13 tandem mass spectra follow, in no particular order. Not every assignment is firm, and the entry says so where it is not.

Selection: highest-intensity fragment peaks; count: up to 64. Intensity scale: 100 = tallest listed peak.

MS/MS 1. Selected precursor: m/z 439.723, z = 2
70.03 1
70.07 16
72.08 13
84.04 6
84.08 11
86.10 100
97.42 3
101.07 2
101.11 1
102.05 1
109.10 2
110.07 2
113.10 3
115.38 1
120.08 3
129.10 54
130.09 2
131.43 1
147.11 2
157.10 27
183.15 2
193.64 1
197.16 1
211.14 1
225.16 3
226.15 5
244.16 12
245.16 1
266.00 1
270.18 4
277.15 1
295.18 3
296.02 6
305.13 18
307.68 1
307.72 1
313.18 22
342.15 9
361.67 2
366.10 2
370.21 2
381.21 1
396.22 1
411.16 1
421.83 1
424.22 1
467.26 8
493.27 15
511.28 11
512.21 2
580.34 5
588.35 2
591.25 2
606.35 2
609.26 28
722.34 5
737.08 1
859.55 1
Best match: GVLPTS(ph)PK
Chance of being right: 99%
PTMs: phosphorylation on S6 | Molecular formula: C36H64N9O14P | Calculated monoisotopic mass: 877.4310 Da
Fragment ions:
70.07,imm. P
72.08,imm. V
84.08,imm. K-NH3
86.10,imm. L/I
101.11,imm. K
129.10,a2
130.09,y1-NH3
147.11,y1
157.10,b2
183.15,int. LP-CO
211.14,int. LP
226.15,y2-H2O
244.16,y2
245.16,y2 M+1
270.18,b3
305.13,y5(2+)
313.18,y3-H3PO4
361.67,y6(2+)
366.10,int. PTS(ph)
411.16,y3
511.28,y5-H3PO4
512.21,y4
591.25,y5-H2O
609.26,y5
722.34,y6

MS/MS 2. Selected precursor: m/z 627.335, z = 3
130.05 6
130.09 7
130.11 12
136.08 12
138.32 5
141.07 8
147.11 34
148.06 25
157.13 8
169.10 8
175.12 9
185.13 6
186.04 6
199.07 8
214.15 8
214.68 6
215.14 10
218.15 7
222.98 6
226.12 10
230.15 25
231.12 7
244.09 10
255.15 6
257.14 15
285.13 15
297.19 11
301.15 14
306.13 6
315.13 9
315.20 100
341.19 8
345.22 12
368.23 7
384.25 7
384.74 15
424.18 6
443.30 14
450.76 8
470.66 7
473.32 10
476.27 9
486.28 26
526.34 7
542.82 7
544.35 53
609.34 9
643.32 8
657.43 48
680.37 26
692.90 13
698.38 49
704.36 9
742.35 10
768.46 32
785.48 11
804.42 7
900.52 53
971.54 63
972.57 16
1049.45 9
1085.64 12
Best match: S(ph)SKLTQALADQLTKPAK
Chance of being right: 65%
Not ruled out: SS(ph)KLTQALADQLTKPAK, probability 35%
The doubt is over which residue is modified.
Fragment ions, taking the likeliest candidate:
130.09,y1-NH3
147.11,y1
157.13,int. AL-CO
169.10,int. PA
185.13,int. AL
215.14,int. LT
218.15,y2
230.15,int. TK
244.09,int. DQ
297.19,y3-H2O
301.15,int. TQA
315.13,int. ADQ
315.20,y3
384.74,y7-NH3(2+)
443.30,y4
450.76,y8(2+)
486.28,y9(2+)
526.34,y5-H2O
542.82,y10(2+)
544.35,y5
657.43,y6
692.90,y13(2+)
698.38,b7-H3PO4
768.46,y7-NH3
785.48,y7
900.52,y8
971.54,y9

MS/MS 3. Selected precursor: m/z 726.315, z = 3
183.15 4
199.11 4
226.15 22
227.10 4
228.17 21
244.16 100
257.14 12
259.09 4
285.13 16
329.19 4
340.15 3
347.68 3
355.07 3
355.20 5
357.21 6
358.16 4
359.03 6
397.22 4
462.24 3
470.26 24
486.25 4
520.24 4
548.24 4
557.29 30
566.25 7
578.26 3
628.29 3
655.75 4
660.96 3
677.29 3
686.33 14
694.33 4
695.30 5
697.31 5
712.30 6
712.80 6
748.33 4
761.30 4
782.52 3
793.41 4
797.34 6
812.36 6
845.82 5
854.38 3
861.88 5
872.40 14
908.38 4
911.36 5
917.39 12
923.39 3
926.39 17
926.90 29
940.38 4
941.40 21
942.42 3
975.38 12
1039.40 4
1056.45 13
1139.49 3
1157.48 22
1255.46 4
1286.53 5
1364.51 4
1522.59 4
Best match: VKEEVAHETDS(ph)GEESPEPK
Chance of being right: 98%
PTMs: phosphorylation on S11 | Molecular formula: C87H138N23O40P | Calculated monoisotopic mass: 2175.9209 Da
Fragment ions:
199.11,int. PE-CO
226.15,y2-H2O
227.10,int. PE
228.17,b2
244.16,y2
259.09,int. EE
340.15,int. EEV-H2O
355.20,y3-H2O
357.21,b3
358.16,int. EEV
397.22,b7(2+)
470.26,y4
486.25,b4
557.29,y5
686.33,y6
697.31,b13-H3PO4(2+)
712.30,y13-H3PO4(2+)
712.80,y13-H3PO4(2+) M+1
793.41,b7
845.82,b15-NH3(2+)
854.38,y8-H2O
861.88,y16-H3PO4(2+)
872.40,y8
926.39,y17-H3PO4(2+)
926.90,y17-H3PO4(2+) M+1
975.38,y17(2+)
1039.40,y9
1056.45,y10-H3PO4
1157.48,y11-H3PO4
1255.46,y11
1286.53,y12-H3PO4

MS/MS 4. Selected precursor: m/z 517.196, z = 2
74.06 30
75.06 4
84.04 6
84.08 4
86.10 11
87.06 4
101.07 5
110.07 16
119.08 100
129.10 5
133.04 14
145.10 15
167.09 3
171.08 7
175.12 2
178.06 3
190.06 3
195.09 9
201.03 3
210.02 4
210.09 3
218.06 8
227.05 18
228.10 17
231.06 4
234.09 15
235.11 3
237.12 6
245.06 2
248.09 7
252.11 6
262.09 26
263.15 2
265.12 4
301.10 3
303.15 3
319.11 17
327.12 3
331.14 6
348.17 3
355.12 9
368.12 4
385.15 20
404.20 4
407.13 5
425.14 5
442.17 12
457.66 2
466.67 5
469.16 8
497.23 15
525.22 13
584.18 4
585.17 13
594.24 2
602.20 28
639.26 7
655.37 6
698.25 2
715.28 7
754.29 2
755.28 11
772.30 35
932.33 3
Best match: NM(ox)GINCT(ph)GK
Chance of being right: 99%
PTMs: oxidation on M2 and phosphorylation on T7 | Molecular formula: C36H65N12O17PS2 | Calculated monoisotopic mass: 1032.3770 Da
Fragment ions:
84.08,imm. K-NH3
86.10,imm. L/I
87.06,a1
129.10,y1-H2O
234.09,a2
245.06,b2-NH3
262.09,b2
301.10,b3-H2O
319.11,b3
331.14,int. INC
368.12,y3-NH3
385.15,y3
584.18,y5-H2O
585.17,y5-NH3
602.20,y5
698.25,y6-NH3
715.28,y6
754.29,y7-H2O
755.28,y7-NH3
772.30,y7

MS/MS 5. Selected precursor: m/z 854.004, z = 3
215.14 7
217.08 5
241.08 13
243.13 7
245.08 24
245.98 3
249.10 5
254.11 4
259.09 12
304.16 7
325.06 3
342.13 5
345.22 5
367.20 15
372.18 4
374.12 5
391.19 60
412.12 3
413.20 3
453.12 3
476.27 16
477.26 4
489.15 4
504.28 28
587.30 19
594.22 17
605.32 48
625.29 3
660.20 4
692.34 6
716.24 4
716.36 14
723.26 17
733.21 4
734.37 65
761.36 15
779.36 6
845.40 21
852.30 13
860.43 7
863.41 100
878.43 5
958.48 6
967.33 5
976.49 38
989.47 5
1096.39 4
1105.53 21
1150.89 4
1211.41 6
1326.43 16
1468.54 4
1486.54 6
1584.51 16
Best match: S(ph)PSIEEEDEDDEELEETLSER
Chance of being right: 75%
Not ruled out: SPS(ph)IEEEDEDDEELEETLSER, probability 25%
The doubt is over which residue is modified.
Fragment ions, taking the likeliest candidate:
215.14,int. TL
217.08,int. SE
241.08,int. EE-H2O
243.13,int. IE
245.08,int. ED
254.11,b3-H3PO4
259.09,int. EE
304.16,y2
367.20,b4-H3PO4
372.18,int. IEE
374.12,int. EED
391.19,y3
489.15,int. EDED
504.28,y4
594.22,b5
605.32,y5
716.36,y6-H2O
723.26,b6
734.37,y6
845.40,y7-H2O
852.30,b7
863.41,y7
958.48,y8-H2O
967.33,b8
976.49,y8
1105.53,y9
1211.41,b10
1326.43,b11
1486.54,b13-H3PO4
1584.51,b13

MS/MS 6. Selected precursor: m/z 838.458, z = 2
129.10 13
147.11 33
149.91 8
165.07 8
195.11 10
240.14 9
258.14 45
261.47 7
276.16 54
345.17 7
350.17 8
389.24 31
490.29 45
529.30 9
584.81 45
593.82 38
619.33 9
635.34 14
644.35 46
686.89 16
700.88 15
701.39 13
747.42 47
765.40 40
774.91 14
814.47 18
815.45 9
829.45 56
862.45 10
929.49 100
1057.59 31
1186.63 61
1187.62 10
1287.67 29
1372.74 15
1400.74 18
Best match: none found

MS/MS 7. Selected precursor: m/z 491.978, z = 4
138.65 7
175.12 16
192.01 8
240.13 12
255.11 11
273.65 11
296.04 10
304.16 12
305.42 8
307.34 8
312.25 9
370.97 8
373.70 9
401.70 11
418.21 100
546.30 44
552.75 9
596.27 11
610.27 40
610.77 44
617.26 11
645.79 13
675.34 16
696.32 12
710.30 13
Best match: no confident match

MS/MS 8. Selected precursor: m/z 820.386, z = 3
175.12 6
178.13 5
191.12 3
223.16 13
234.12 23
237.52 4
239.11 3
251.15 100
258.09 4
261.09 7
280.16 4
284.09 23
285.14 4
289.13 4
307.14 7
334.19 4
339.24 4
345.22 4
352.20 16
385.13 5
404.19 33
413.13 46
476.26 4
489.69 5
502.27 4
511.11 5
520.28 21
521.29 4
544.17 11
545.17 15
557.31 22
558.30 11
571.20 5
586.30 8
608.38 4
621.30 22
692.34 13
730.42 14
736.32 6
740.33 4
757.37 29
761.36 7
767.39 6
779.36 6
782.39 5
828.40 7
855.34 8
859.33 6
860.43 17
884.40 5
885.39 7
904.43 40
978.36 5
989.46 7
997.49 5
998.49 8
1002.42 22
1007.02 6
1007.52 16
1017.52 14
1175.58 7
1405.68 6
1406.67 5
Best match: IHTVS(ph)PLKTEGTLFGNLS(ph)PC(cam)K
Chance of being right: 98%
PTMs: phosphorylation on S5, phosphorylation on S18 and carbamidomethylation on C20 | Molecular formula: C102H169N27O37P2S | Calculated monoisotopic mass: 2458.1369 Da
Fragment ions:
223.16,a2
239.11,int. HT
251.15,b2
258.09,int. PC(cam)
289.13,y2-H2O
307.14,y2
334.19,b3-H2O
339.24,int. PLK
352.20,b3
404.19,y3
520.28,b5-H3PO4
521.29,b5-H3PO4 M+1
571.20,y4
586.30,y5-H3PO4
730.42,b7-H3PO4
757.37,y7-H3PO4
767.39,y14-H3PO4(2+)
828.40,b7
855.34,y7
904.43,y8-H3PO4
1002.42,y8
1017.52,y9-H3PO4
1175.58,y11-H3PO4
1405.68,y13-H3PO4
1406.67,y13-H3PO4 M+1

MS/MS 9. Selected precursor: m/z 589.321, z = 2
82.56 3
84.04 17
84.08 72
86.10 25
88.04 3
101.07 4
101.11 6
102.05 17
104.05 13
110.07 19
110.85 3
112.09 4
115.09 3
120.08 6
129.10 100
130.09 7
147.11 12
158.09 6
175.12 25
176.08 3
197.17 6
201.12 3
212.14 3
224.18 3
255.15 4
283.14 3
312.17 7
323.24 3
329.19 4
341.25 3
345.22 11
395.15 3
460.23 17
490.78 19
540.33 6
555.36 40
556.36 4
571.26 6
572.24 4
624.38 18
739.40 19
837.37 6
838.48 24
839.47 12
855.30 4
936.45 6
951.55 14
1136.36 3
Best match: KLVDS(ph)PIAVR
Chance of being right: 99%
PTMs: phosphorylation on S5 | Molecular formula: C49H89N14O17P | Calculated monoisotopic mass: 1176.6268 Da
Fragment ions:
84.08,imm. K-NH3
86.10,imm. L/I
88.04,imm. D
101.11,a1
112.09,imm. R-NH3
158.09,y1-NH3
175.12,y1
224.18,b2-H2O
323.24,b3-H2O
341.25,b3
345.22,y3
540.33,precursor-H3PO4(2+)
555.36,y5
624.38,y6-H3PO4
739.40,y7-H3PO4
837.37,y7
838.48,y8-H3PO4
839.47,y8-H3PO4 M+1
936.45,y8
951.55,y9-H3PO4

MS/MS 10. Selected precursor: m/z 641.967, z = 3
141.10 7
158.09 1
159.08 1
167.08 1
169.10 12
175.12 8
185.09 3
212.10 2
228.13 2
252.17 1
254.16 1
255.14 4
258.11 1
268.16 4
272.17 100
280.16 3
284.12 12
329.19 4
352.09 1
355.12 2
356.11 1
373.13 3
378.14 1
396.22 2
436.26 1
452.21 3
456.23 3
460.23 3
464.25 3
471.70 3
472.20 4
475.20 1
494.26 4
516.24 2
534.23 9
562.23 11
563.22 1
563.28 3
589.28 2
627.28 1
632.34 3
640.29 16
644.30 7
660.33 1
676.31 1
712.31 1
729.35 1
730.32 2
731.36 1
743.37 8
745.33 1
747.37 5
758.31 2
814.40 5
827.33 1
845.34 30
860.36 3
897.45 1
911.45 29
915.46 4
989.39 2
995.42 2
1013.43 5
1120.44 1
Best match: SPS(ph)PLPADPAPAVQEDPR
Chance of being right: 60%
Not ruled out: S(ph)PSPLPADPAPAVQEDPR, probability 40%
The doubt is over which residue is modified.
Fragment ions, taking the likeliest candidate:
141.10,int. PA-CO
158.09,y1-NH3
167.08,b2-H2O
169.10,int. PA
175.12,y1
185.09,b2
228.13,int. VQ
254.16,y2-H2O
255.14,y2-NH3
258.11,int. QE
268.16,int. PAV
272.17,y2
284.12,int. PAD
352.09,b3
355.12,int. QED-H2O
373.13,int. QED
378.14,int. S(ph)PL
396.22,int. PAVQ
436.26,int. PAPAV
452.21,int. PADPA
456.23,y8(2+)
464.25,b5-H3PO4
472.20,int. VQED
475.20,int. PS(ph)PL
494.26,int. PLPAD
516.24,y4
534.23,a5
562.23,b5
589.28,y11-NH3(2+)
632.34,b7-H3PO4
640.29,int. PAVQED
644.30,y5
730.32,b7
743.37,y6
747.37,b8-H3PO4
814.40,y7
827.33,b8-H2O
845.34,b8
911.45,y8
915.46,b10-H3PO4
995.42,b10-H2O
1013.43,b10

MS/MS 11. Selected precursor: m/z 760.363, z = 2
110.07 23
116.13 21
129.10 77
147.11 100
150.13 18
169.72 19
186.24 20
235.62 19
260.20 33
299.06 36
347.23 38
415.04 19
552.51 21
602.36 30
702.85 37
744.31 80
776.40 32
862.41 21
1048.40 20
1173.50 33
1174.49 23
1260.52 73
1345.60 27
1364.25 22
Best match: unidentified

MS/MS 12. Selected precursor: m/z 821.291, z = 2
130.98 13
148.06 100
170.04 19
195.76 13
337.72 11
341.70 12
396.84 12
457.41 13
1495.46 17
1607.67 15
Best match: none found

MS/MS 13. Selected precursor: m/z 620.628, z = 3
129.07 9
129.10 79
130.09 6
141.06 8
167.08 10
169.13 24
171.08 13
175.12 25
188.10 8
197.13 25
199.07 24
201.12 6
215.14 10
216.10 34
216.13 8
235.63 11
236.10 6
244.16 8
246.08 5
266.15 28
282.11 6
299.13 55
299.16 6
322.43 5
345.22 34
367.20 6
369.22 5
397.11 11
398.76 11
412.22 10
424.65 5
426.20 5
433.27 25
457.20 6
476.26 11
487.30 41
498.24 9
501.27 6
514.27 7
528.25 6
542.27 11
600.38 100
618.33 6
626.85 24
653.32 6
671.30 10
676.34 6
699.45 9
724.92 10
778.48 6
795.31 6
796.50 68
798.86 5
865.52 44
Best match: TNT(ph)IN(deam)GSKS(ph)PVISRPK
Chance of being right: 95%
PTMs: phosphorylation on T3, deamidation on N5 and phosphorylation on S9 | Molecular formula: C72H128N22O31P2 | Calculated monoisotopic mass: 1858.8591 Da
Fragment ions:
129.10,y1-H2O
130.09,y1-NH3
169.13,int. PV-CO
188.10,a2
197.13,int. PV
199.07,b2-NH3
201.12,int. IS
216.10,b2
216.13,int. SK
244.16,y2
299.13,b3-H3PO4
397.11,b3
398.76,y7(2+)
412.22,b4-H3PO4
433.27,y8-H3PO4(2+)
487.30,y4
600.38,y5
618.33,y11(2+)
626.85,y12-H3PO4(2+)
671.30,b7-H3PO4
699.45,y6
778.48,y7-H2O
796.50,y7
865.52,y8-H3PO4

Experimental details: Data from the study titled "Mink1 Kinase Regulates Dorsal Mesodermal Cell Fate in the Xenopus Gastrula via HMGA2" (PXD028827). Derived from Xenopus tropicalis. The spectra were recorded on LTQ Orbitrap Elite.